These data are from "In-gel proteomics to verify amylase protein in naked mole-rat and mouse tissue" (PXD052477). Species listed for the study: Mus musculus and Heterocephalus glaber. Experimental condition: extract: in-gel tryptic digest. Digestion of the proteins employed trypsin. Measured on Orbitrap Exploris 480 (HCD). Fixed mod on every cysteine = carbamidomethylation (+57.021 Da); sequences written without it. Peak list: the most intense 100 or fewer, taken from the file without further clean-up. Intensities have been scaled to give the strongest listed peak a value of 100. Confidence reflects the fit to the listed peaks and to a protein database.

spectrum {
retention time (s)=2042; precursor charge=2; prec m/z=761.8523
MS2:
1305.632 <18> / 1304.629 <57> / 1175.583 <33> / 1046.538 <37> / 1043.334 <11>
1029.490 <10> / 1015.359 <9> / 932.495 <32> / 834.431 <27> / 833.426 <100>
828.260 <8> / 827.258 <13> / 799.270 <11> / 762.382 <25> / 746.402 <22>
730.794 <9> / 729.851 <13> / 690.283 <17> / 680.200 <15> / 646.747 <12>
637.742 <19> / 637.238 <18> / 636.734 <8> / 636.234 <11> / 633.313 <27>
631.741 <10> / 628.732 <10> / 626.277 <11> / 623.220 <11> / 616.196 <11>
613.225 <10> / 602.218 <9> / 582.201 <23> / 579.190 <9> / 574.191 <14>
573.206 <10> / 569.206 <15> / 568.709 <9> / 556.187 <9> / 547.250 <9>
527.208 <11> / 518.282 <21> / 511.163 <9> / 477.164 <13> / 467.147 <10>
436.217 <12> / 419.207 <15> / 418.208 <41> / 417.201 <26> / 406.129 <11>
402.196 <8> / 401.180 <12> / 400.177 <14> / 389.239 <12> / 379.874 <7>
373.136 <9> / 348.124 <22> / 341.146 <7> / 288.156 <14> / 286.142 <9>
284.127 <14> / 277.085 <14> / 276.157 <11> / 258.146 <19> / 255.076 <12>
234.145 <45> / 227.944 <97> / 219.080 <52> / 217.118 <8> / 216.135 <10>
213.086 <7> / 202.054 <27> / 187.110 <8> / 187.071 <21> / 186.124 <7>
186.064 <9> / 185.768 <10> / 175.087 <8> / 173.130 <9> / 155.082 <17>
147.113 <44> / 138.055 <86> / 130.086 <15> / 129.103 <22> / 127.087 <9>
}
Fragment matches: {"147.113": "y1 +K", "276.157": "y2 +E", "389.239": "y3 +I", "518.282": "y4 +E", "633.313": "y5 +D", "746.402": "y6 +L", "833.426": "y7 +S", "932.495": "y8 +V", "1046.538": "y9 +N", "1175.583": "y10 +E", "1304.629": "y11 +E", "219.080": "b2 +AM(ox)", "348.124": "b3 +E", "477.164": "b4 +E", "690.283": "b6 +NV", "129.103": "y1-H2O", "130.086": "y1-NH3", "258.146": "y2-H2O", "155.082": "b2-CH4SO", "284.127": "b3-CH4SO", "527.208": "b5-CH4SO", "573.206": "b5-H2O", "574.191": "b5-NH3", "626.277": "b6-CH4SO", "729.851": "precursor-CH4SO++", "373.136": "EEN internal", "406.129": "M(ox)EE internal", "834.431": "y7 isotope", "1305.632": "y11 isotope"}
Candidate peptides:
  AM(ox)EENVSLDEIEK (99%)
Elemental formula: C62H103N15O27S; Precursor mass error: +2.1 ppm; Intensity explained: 45%; Cleavages seen: 11 of 12; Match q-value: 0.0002